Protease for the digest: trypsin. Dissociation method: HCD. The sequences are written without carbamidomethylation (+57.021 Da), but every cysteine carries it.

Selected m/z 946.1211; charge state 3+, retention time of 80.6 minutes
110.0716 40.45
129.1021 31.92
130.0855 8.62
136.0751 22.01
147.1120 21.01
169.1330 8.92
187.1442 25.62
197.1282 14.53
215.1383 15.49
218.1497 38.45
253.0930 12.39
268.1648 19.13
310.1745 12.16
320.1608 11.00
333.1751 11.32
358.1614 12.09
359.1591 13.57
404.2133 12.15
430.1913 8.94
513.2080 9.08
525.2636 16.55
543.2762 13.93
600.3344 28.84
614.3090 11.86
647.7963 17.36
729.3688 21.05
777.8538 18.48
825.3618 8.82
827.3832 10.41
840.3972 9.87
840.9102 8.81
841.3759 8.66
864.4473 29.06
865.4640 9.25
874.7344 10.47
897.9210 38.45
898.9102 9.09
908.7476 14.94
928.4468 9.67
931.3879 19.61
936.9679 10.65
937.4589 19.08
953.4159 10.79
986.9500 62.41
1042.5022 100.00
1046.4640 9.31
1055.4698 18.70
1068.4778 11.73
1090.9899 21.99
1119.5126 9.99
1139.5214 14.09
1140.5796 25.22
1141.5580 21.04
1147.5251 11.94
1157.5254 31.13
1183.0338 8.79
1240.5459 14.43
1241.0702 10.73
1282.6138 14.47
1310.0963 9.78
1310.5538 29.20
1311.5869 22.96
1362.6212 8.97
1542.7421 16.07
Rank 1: ITAADALAHPYSAPYHDPTDEPVADAK 99%
Calculated monoisotopic mass: 2835.3352 Da | Mass error: +2.2 ppm | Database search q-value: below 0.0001 | Observed mass: 2835.341 Da
Marked peaks: imm. H = 110.0716 | y1-H2O = 129.1021 | y1-NH3 = 130.0855 | imm. Y = 136.0751 | y1 = 147.1120 | a2 = 187.1442 | b2-H2O = 197.1282 | b2 = 215.1383 | y2 = 218.1497 | int HD = 253.0930 | b3-H2O = 268.1648 | y3 = 333.1751 | y4 = 404.2133 | int PYHD = 513.2080 | b6-H2O = 525.2636 | b6 = 543.2762 | y6 = 600.3344 | y12^2 = 647.7963 | y7 = 729.3688 | y14^2 = 777.8538 | y8-NH3 = 827.3832 | b16^2 = 840.3972 | b9 = 864.4473 | y25^3 = 874.7344 | b17^2 = 897.9210 | b18-H2O^2 = 937.4589 | y18^2 = 986.9500 | y10 = 1042.5022 | y19-H2O^2 = 1046.4640 | y19^2 = 1055.4698 | y20^2 = 1090.9899 | y11-H2O = 1139.5214 | y21^2 = 1147.5251 | y11 = 1157.5254 | y22^2 = 1183.0338 | y23^2 = 1240.5459 | b13 = 1282.6138 | b25^2 = 1310.0963 | y25^2 = 1311.5869 | b15 = 1542.7421